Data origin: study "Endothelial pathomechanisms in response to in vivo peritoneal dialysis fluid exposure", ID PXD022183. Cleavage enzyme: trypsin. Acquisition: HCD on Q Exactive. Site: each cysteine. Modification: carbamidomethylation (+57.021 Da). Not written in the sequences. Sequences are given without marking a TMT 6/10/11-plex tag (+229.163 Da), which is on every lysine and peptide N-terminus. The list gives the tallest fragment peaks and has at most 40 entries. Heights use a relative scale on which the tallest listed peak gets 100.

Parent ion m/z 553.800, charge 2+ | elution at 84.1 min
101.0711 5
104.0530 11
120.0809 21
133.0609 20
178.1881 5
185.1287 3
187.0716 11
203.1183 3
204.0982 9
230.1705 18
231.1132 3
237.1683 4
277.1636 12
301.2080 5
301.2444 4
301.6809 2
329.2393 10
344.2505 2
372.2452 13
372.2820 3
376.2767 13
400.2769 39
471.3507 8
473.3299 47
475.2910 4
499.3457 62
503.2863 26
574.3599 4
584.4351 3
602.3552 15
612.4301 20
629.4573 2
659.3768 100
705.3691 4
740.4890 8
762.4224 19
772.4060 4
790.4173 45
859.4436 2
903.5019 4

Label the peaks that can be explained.
104.05 = immonium M; 133.06 = y1; 185.13 = internal LA; 187.07 = y2-NH3; 204.10 = y2; 230.17 = tag ion; 301.21 = b1; 344.25 = a2; 372.25 = b2; 475.29 = a3; 503.29 = b3; 574.36 = a4; 602.36 = b4; 659.38 = b5; 762.42 = a6; 772.41 = b6-H2O; 790.42 = b6; 903.50 = b7

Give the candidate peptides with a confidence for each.
AAMVGMLAN, 99%

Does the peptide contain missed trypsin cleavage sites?
Count: 0.

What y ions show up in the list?
y1 and y2.